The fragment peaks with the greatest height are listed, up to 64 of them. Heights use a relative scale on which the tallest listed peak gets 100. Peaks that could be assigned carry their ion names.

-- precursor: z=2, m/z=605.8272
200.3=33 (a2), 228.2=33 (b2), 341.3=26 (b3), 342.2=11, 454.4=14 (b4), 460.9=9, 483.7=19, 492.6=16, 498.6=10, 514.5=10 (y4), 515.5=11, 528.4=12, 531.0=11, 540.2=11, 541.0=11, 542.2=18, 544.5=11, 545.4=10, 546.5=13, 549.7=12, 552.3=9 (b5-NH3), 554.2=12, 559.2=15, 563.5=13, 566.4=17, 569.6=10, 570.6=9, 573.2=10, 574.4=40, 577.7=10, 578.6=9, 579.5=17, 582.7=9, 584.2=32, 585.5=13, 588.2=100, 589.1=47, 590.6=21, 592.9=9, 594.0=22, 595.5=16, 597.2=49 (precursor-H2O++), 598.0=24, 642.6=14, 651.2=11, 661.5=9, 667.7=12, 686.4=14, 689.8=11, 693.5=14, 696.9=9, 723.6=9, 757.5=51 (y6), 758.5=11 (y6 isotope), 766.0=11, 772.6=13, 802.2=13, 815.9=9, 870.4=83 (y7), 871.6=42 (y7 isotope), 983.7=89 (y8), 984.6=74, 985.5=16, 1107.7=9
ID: NIILDQYGFK 99%
Mods: none | Share of listed intensity explained: 34% | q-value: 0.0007 | Residues the ladder does not order: N1-I2, D5-Q6, Y7-K10

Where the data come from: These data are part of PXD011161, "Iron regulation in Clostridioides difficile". The sample was obtained from Clostridioides difficile 050-P50-2011. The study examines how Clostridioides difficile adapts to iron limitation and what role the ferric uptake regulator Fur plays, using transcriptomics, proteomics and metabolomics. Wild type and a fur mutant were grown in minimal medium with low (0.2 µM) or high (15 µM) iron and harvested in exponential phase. Recorded for this sample: material: cells (cytoplasmic proteome); genotype: wild type; treatment: high iron; dose: 15 µM iron; time: exponential growth phase; medium: Clostridium difficile minimal medium (CDMM). Protease used: trypsin. MS2 spectra: CID, acquired on LTQ Orbitrap Elite. The fragment scans are low resolution (about ±0.5 m/z).